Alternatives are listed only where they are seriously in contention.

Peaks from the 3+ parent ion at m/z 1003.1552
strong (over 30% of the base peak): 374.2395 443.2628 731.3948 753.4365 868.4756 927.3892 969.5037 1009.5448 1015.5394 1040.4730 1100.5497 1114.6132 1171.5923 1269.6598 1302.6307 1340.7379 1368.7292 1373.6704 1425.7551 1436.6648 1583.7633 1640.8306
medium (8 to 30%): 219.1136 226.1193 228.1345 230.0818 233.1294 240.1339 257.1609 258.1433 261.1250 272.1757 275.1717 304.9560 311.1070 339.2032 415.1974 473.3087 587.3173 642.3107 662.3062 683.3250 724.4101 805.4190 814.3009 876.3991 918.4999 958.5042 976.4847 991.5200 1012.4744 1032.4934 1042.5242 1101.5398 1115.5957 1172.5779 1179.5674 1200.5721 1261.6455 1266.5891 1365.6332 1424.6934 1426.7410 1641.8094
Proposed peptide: ILDGEM(+15.99)DHIPEVAFYM(+15.99)VGNIEEVVQK
Certainty: 99%
Monoisotopic mass: 3006.4355 Da
Mass error: +2.8 ppm
Intensity explained: 33%
Cleavages seen: 12 of 25
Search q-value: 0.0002
Species: Dreissena polymorpha
Observed mass: 3006.444 Da
Ion assignments: 257.1609 (y(2)-H2O), 258.1433 (y(2)-NH3), 275.1717 (y(2)), 374.2395 (y(3)), 473.3087 (y(4)), 683.3250 (b(12)^2), 731.3948 (y(6)), 927.3892 (b(8)), 1012.4744 (a(9)), 1015.5394 (y(9)), 1040.4730 (b(9)), 1100.5497 (y(19)-H2O^2), 1114.6132 (y(10)), 1261.6455 (y(11)), 1365.6332 (b(12)), 1424.6934 (y(12)), 1436.6648 (b(13)), 1583.7633 (b(14))

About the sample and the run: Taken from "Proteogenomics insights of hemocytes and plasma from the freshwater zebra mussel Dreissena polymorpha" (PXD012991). Organism of origin: Dreissena polymorpha. For digestion, trypsin was used. Source instrument: Q Exactive.